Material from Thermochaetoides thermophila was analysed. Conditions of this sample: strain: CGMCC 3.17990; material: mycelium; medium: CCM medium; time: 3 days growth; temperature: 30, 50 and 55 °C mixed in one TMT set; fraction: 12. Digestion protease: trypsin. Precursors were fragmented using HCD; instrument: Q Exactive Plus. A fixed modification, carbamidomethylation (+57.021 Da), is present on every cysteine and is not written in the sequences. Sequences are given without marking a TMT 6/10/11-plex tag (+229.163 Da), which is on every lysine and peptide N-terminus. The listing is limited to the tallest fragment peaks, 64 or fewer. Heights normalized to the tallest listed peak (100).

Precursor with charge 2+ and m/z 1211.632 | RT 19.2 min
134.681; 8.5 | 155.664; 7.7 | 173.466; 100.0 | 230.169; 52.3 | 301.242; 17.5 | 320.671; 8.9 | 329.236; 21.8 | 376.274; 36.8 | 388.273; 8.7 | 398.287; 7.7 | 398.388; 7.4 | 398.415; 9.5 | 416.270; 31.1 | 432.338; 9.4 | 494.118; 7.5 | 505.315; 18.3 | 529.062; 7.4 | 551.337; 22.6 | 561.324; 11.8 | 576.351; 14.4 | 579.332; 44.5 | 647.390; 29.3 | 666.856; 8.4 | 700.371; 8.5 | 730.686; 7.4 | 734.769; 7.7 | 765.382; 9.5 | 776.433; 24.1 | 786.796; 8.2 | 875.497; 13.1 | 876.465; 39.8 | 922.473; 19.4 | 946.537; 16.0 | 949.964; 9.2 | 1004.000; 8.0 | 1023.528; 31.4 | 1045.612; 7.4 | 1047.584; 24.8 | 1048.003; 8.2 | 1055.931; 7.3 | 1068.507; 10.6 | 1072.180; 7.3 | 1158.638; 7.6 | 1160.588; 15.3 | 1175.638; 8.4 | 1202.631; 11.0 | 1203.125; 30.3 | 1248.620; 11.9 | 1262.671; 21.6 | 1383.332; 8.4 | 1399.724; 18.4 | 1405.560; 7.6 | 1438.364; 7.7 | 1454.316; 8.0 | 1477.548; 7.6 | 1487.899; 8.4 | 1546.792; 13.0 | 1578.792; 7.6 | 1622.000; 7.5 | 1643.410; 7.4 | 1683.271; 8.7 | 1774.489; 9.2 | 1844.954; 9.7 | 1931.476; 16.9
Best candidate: VSYPAEFHSQTAVEAAEK [confident]
Modifications: only the fixed ones
Formula: C103[13C]8H170N24[15N]2O34
Calculated monoisotopic mass: 2421.2582 Da
Explained intensity: 61%
Bonds covered: 15 of 17
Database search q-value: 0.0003
From protein: 2-methylcitrate dehydratase-like protein (CTHT_0013170, G0S1D1)
Taxon: Chaetomium thermophilum
Precursor neutral mass: 2421.249 Da
Residues the ladder does not order: P4-E6
What each peak is:
134.681; 8.5 [none] | 155.664; 7.7 [none] | 173.466; 100.0 [none] | 230.169; 52.3 [whole tag] | 301.242; 17.5 [a1] | 320.671; 8.9 [none] | 329.236; 21.8 [b1] | 376.274; 36.8 [y1] | 388.273; 8.7 [a2] | 398.287; 7.7 [none] | 398.388; 7.4 [none] | 398.415; 9.5 [none] | 416.270; 31.1 [b2] | 432.338; 9.4 [none] | 494.118; 7.5 [none] | 505.315; 18.3 [y2] | 529.062; 7.4 [none] | 551.337; 22.6 [a3] | 561.324; 11.8 [b3-H2O] | 576.351; 14.4 [y3] | 579.332; 44.5 [b3] | 647.390; 29.3 [y4] | 666.856; 8.4 [none] | 700.371; 8.5 [y11++] | 730.686; 7.4 [none] | 734.769; 7.7 [none] | 765.382; 9.5 [b12-H2O++] | 776.433; 24.1 [y5] | 786.796; 8.2 [none] | 875.497; 13.1 [y6] | 876.465; 39.8 [b6] | 922.473; 19.4 [y15++] | 946.537; 16.0 [y7] | 949.964; 9.2 [none] | 1004.000; 8.0 [y16++] | 1023.528; 31.4 [b7] | 1045.612; 7.4 [none] | 1047.584; 24.8 [y8] | 1048.003; 8.2 [none] | 1055.931; 7.3 [none] | 1068.507; 10.6 [none] | 1072.180; 7.3 [none] | 1158.638; 7.6 [none] | 1160.588; 15.3 [b8] | 1175.638; 8.4 [y9] | 1202.631; 11.0 [parent-H2O++] | 1203.125; 30.3 [parent-NH3++] | 1248.620; 11.9 [none] | 1262.671; 21.6 [y10] | 1383.332; 8.4 [none] | 1399.724; 18.4 [y11] | 1405.560; 7.6 [none] | 1438.364; 7.7 [none] | 1454.316; 8.0 [none] | 1477.548; 7.6 [none] | 1487.899; 8.4 [none] | 1546.792; 13.0 [y12] | 1578.792; 7.6 [none] | 1622.000; 7.5 [none] | 1643.410; 7.4 [none] | 1683.271; 8.7 [none] | 1774.489; 9.2 [none] | 1844.954; 9.7 [none] | 1931.476; 16.9 [none]